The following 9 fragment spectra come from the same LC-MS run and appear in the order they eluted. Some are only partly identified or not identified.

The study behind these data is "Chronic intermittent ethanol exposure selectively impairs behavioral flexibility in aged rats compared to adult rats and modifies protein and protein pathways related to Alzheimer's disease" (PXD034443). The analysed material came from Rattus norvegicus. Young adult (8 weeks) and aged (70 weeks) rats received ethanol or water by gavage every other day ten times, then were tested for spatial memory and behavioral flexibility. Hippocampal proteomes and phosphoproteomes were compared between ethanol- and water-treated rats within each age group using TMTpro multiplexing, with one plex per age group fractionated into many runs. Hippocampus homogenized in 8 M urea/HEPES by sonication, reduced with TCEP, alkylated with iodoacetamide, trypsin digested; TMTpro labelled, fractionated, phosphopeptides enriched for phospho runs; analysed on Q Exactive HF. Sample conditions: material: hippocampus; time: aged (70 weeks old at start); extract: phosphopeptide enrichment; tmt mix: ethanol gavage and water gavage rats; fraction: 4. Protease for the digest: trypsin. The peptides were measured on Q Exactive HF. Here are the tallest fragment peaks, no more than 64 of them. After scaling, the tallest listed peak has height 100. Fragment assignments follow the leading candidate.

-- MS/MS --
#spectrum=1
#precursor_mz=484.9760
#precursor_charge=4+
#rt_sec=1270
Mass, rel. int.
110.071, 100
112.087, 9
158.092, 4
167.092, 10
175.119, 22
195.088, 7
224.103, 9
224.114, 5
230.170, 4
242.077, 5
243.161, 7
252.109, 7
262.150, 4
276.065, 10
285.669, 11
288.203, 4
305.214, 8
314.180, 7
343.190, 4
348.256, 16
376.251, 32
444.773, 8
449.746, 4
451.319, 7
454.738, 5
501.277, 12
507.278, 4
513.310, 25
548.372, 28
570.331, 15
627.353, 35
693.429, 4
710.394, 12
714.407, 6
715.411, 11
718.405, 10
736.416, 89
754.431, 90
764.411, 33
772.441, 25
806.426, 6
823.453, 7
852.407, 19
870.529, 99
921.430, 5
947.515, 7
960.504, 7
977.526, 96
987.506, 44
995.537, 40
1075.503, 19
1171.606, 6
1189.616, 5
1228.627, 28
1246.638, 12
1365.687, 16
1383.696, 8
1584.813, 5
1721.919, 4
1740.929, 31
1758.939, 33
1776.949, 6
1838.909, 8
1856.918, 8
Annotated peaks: {"110.07": "immonium H", "754.43": "y7-H3PO4+", "736.42": "a5+", "987.51": "b8-H3PO4+", "627.35": "b4+", "764.41": "b5+", "376.25": "b1+", "513.31": "b2+", "175.12": "y1+", "1075.50": "y10-H3PO4+", "852.41": "y7+", "348.26": "a1+", "570.33": "b3+", "501.28": "y5-H3PO4+", "285.67": "b3++", "167.09": "int. HG-CO", "112.09": "immonium R-NH3", "305.21": "whole tag", "314.18": "b4++", "195.09": "int. HG", "252.11": "int. HGG", "921.43": "y8-H3PO4+", "262.15": "y2+", "158.09": "y1-NH3+"}
Peptide: (tmtpro)-AHGGHPGS(ph)PRGS(ph)LSR
Match probability: 85%
Other possibilities: (tmtpro)-AHGGHPGS(ph)PRGSLS(ph)R (prob. 15%)
The doubt is over which residue is modified.
Error: -2.1 ppm
Bonds covered: 8 of 14

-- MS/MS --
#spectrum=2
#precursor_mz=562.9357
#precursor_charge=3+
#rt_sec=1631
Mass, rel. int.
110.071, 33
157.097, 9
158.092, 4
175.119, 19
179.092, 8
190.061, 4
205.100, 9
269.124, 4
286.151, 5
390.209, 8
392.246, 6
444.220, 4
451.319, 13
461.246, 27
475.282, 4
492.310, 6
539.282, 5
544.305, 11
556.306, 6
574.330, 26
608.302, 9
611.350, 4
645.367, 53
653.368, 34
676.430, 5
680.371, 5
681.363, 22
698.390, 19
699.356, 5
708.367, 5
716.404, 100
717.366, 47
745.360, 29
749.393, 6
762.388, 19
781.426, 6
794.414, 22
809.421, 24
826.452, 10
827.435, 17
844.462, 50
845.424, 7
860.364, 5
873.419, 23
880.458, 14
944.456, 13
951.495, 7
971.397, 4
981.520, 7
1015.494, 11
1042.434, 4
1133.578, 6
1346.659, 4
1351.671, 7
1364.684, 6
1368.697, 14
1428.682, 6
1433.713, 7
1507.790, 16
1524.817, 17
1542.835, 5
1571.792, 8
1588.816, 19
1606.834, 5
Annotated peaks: {"716.40": "y7+", "645.37": "y6+", "844.46": "y8+", "110.07": "immonium H", "745.36": "b4-H3PO4+", "461.25": "y4+", "574.33": "y5+", "873.42": "b5-H3PO4+", "175.12": "y1+", "698.39": "y7-H2O+", "827.44": "y8-NH3+", "944.46": "b6-H3PO4+", "1015.49": "b7-H3PO4+", "826.45": "y8-H2O+", "608.30": "b3-H3PO4+", "390.21": "y3+", "981.52": "y9+", "392.25": "b1+", "286.15": "y2-NH3+", "539.28": "b2+", "971.40": "b5+", "158.09": "y1-NH3+", "444.22": "y4-NH3+", "475.28": "b2-CH4SO+", "1042.43": "b6+"}
Peptide: (tmtpro)-SM(ox)S(ph)HQAAIASQR
Match probability: 99%
Error: -1.7 ppm
Bonds covered: 10 of 11

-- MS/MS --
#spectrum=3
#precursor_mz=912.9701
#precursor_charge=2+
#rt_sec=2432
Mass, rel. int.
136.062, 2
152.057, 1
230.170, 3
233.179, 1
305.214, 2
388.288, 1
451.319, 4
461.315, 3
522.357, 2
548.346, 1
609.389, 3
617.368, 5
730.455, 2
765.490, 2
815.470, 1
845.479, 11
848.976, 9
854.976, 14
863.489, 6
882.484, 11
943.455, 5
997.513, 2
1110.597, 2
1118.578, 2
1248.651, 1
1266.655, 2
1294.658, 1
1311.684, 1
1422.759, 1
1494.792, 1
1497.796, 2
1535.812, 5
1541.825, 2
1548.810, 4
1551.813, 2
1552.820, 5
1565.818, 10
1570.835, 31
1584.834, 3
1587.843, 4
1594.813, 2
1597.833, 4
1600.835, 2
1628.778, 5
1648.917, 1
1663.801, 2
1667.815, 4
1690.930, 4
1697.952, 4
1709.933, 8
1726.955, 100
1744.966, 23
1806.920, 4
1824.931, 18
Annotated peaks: {"1824.93": "p+", "845.48": "b5-H3PO4+", "882.48": "y6+", "943.46": "b5+", "617.37": "b3-H3PO4+", "451.32": "y1+", "609.39": "y3+", "461.32": "b1+", "305.21": "whole tag", "1110.60": "y8+", "1266.66": "y10-H3PO4+", "1118.58": "b8-H3PO4+", "730.46": "b4-H3PO4+", "522.36": "y2+", "997.51": "y7+", "548.35": "b2+"}
Peptide: (tmtpro)-RSS(ph)LDGSESAK(tmtpro)
Match probability: 95%
Error: -1.0 ppm
Bonds covered: 8 of 10

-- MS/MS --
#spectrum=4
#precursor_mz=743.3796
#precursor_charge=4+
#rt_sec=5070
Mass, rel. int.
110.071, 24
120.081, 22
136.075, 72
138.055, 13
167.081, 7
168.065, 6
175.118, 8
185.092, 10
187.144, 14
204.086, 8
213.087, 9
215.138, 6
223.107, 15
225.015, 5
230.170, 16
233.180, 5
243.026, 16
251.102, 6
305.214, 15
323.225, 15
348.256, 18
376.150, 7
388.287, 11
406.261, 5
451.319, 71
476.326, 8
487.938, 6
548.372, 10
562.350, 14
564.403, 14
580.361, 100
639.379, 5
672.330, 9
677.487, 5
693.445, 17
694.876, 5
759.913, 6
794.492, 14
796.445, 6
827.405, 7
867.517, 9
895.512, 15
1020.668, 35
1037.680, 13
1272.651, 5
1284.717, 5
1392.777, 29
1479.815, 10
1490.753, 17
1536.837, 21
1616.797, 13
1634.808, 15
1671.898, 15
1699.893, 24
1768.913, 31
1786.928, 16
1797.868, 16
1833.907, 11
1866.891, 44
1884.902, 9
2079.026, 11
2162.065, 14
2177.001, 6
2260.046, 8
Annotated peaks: {"580.36": "y2+", "136.08": "immonium Y", "451.32": "y1+", "1866.89": "b11-H2O+", "1020.67": "b4-H3PO4+", "1392.78": "b7-H3PO4+", "1699.89": "b10-H3PO4+", "1536.84": "b9-H3PO4+", "693.45": "y3+", "1490.75": "b7+", "1797.87": "b10+", "1786.93": "b11-H3PO4+", "1634.81": "b9+", "223.11": "int. YS-CO", "305.21": "whole tag", "794.49": "y4+", "562.35": "y2-H2O+", "187.14": "int. TI-CO", "1616.80": "b9-H2O+", "2079.03": "b13-H3PO4+", "1479.82": "b8-H3PO4+", "1884.90": "b11+", "2260.05": "b14-H2O+", "476.33": "b3++", "215.14": "int. TI", "2177.00": "b13+", "251.10": "int. YS", "639.38": "b6-H3PO4++", "406.26": "b1+"}
Peptide: (tmtpro)-TIK(tmtpro)S(ph)PC(cam)DSGYSYETIEK(tmtpro)
Match probability: 99%
Error: -0.7 ppm
Bonds covered: 10 of 16

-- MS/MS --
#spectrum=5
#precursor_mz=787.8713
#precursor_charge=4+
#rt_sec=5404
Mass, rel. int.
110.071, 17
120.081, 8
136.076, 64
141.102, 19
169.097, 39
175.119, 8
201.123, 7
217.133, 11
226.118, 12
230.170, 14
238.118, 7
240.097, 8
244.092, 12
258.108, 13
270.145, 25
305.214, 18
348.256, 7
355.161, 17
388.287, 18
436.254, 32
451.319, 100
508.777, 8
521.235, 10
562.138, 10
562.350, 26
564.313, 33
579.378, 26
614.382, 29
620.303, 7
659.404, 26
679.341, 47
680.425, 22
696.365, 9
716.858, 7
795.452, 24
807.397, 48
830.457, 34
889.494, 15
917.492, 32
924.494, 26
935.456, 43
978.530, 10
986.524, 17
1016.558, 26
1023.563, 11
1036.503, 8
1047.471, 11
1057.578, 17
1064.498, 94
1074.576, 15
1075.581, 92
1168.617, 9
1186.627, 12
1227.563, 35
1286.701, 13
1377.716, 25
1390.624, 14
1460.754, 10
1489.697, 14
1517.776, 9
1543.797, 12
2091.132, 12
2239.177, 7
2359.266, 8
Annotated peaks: {"451.32": "y1+", "1064.50": "b6+", "136.08": "immonium Y", "807.40": "b4+", "679.34": "b3+", "935.46": "b5+", "1227.56": "b7+", "564.31": "b2+", "436.25": "b1+", "579.38": "y2+", "562.35": "y2-NH3+", "924.49": "y5+", "1377.72": "y10+", "795.45": "y4+", "680.43": "y3+", "305.21": "whole tag", "355.16": "int. PGAE", "1489.70": "b9+", "1390.62": "b8+", "258.11": "int. QE", "226.12": "int. PGA", "244.09": "int. QD", "1047.47": "b6-NH3+", "1023.56": "y6+", "1460.75": "y11-H3PO4+", "1036.50": "a6+", "240.10": "int. QE-H2O", "201.12": "int. VT"}
Peptide: (tmtpro)-MQDQQEYYVTT(ph)PGAEVEDTQK(tmtpro)
Match probability: 95%
Error: -1.4 ppm
Bonds covered: 16 of 20

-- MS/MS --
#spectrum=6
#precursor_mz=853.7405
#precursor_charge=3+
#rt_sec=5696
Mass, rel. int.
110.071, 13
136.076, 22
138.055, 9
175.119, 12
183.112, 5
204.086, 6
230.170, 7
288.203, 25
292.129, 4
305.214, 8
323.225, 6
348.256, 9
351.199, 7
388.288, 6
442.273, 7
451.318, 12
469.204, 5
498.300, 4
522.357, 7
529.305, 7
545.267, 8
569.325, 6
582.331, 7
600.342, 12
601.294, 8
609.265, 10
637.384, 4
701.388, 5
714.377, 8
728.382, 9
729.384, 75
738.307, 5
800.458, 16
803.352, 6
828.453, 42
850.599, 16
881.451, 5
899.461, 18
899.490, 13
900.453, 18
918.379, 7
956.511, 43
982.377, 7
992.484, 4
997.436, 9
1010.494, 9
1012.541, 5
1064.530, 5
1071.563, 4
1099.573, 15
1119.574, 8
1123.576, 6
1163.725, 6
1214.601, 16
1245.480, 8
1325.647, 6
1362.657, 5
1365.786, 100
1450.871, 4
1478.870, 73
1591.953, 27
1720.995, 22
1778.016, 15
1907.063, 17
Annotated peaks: {"729.38": "b4+", "956.51": "b7+", "828.45": "b5+", "288.20": "y2+", "136.08": "immonium Y", "899.46": "y8-H3PO4+", "800.46": "a5+", "1214.60": "y11-H3PO4+", "1099.57": "y10-H3PO4+", "899.49": "b6+", "110.07": "immonium H", "600.34": "b3+", "175.12": "y1+", "997.44": "y8+", "714.38": "y6-H3PO4+", "1119.57": "b8+", "601.29": "y5-H3PO4+", "305.21": "whole tag", "442.27": "b1+", "529.31": "b2+", "582.33": "b3-H2O+", "1362.66": "b10+", "701.39": "a4+", "1012.54": "y9-H3PO4+", "292.13": "int. YQ"}
Peptide: (tmtpro)-HSAEVAGYQDSIGQLES(ph)DLR
Match probability: 99%
Error: +0.9 ppm
Bonds covered: 12 of 19

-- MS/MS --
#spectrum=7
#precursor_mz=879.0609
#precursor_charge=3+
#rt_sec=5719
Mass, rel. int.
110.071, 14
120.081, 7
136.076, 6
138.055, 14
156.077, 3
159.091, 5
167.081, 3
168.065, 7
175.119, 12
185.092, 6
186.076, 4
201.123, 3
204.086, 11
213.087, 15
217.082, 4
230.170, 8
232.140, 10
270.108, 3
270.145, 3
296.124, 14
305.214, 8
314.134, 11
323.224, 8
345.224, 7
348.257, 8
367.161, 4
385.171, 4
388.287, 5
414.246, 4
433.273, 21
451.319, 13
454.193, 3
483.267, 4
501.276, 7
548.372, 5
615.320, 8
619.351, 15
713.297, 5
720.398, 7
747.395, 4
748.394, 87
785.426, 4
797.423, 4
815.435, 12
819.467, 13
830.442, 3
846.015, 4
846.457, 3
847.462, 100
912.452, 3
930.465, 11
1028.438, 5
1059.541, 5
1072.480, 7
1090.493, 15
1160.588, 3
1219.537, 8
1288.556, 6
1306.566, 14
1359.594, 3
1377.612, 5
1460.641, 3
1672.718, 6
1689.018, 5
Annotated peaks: {"847.46": "b4+", "748.39": "b3+", "433.27": "b1+", "213.09": "int. PD", "1090.49": "y10-H3PO4+", "619.35": "b2+", "296.12": "int. PDT-H2O", "1306.57": "y12-H3PO4+", "819.47": "a4+", "815.44": "y8-H3PO4+", "175.12": "y1+", "314.13": "int. PDT", "930.47": "y9-H3PO4+", "232.14": "y2+", "305.21": "whole tag", "1219.54": "y11-H3PO4+", "615.32": "y6-H3PO4+", "345.22": "y3+", "720.40": "a3+", "501.28": "y5-H3PO4+", "185.09": "int. PD-CO", "159.09": "immonium W", "1059.54": "b6+", "1377.61": "y13-H3PO4+", "713.30": "y6+", "1028.44": "y9+", "414.25": "y4-H3PO4+", "217.08": "int. DT", "385.17": "int. PDTA", "830.44": "b4-NH3+", "201.12": "int. SL", "1160.59": "b7+"}
Peptide: (tmtpro)-QWEVPDTASEC(cam)DSLNSS(ph)IGR
Match probability: 95%
Other possibilities: (tmtpro)-QWEVPDTASEC(cam)DSLNS(ph)SIGR (prob. 5%)
The doubt is over which residue is modified.
Error: +0.6 ppm
Bonds covered: 11 of 19

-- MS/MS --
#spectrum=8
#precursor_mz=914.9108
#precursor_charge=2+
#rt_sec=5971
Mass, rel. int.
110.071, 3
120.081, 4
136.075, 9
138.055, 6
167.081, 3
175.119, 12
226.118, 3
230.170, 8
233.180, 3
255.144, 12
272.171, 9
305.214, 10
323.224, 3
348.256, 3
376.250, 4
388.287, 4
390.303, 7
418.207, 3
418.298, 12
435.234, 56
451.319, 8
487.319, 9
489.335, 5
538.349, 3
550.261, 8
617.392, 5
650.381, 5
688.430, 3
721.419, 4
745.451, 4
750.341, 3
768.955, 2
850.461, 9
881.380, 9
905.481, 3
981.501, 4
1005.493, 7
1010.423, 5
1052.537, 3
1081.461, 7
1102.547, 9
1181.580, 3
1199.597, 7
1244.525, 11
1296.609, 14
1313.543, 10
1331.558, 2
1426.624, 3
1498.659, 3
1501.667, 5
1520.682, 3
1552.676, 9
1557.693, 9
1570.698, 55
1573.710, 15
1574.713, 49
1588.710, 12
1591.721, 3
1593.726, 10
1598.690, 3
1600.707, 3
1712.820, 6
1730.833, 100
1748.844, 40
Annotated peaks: {"435.23": "y3+", "1296.61": "b9-H3PO4+", "255.14": "y2-NH3+", "175.12": "y1+", "418.30": "b1+", "1244.53": "y10+", "305.21": "whole tag", "1313.54": "y11-H3PO4+", "136.08": "immonium Y", "272.17": "y2+", "850.46": "b5-H3PO4+", "881.38": "y7+", "487.32": "b2-H3PO4+", "550.26": "y4+", "390.30": "a1+", "1081.46": "y9+", "1010.42": "y8+", "650.38": "b3-H3PO4+", "721.42": "b4-H3PO4+", "981.50": "b6-H3PO4+", "750.34": "y6+", "1052.54": "b7-H3PO4+", "1181.58": "b8-H3PO4+", "418.21": "y3-NH3+"}
Peptide: (tmtpro)-LS(ph)YAEMAEDYPR
Match probability: 99%
Error: -0.3 ppm
Bonds covered: 10 of 11

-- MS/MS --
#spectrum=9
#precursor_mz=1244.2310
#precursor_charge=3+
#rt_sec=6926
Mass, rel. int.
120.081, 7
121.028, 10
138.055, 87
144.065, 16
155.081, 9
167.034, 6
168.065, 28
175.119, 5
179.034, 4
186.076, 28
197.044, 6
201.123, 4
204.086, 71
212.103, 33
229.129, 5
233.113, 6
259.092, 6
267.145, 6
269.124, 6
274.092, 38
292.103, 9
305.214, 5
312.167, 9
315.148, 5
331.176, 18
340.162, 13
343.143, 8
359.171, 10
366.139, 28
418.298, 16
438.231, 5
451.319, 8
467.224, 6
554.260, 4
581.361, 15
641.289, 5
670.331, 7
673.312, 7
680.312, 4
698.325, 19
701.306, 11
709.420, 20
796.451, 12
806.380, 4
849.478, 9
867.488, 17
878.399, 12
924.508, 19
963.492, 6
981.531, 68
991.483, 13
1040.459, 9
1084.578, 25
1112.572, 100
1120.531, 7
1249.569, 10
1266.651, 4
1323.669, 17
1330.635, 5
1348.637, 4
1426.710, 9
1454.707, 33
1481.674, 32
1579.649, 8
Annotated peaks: {"1112.57": "b8+", "981.53": "b7+", "212.10": "int. PGG", "1454.71": "b12+", "1481.67": "y16-H3PO4+", "1084.58": "a8+", "709.42": "b3+", "924.51": "b6+", "1323.67": "b11+", "867.49": "b5+", "418.30": "b1+", "581.36": "b2+", "340.16": "int. PGGGA", "796.45": "b4+", "359.17": "int. PGGF", "849.48": "b5-H2O+", "1426.71": "a12+", "343.14": "int. GGMP", "1579.65": "y16+", "120.08": "immonium F", "269.12": "int. PGGG", "467.22": "int. PPSGGA", "233.11": "y2+", "305.21": "whole tag", "1266.65": "b10+"}
Peptide: (tmtpro)-LYQSAGGMPGGMPGGFPGGGAPPSGGASS(ph)GPTIEEVD
Match probability: 30%
Other possibilities: (tmtpro)-LYQSAGGMPGGMPGGFPGGGAPPSGGAS(ph)SGPTIEEVD (prob. 25%); (tmtpro)-LYQSAGGMPGGMPGGFPGGGAPPS(ph)GGASSGPTIEEVD (prob. 20%); (tmtpro)-LYQSAGGMPGGMPGGFPGGGAPPSGGASSGPT(ph)IEEVD (prob. 15%)
The doubt is over which residue is modified.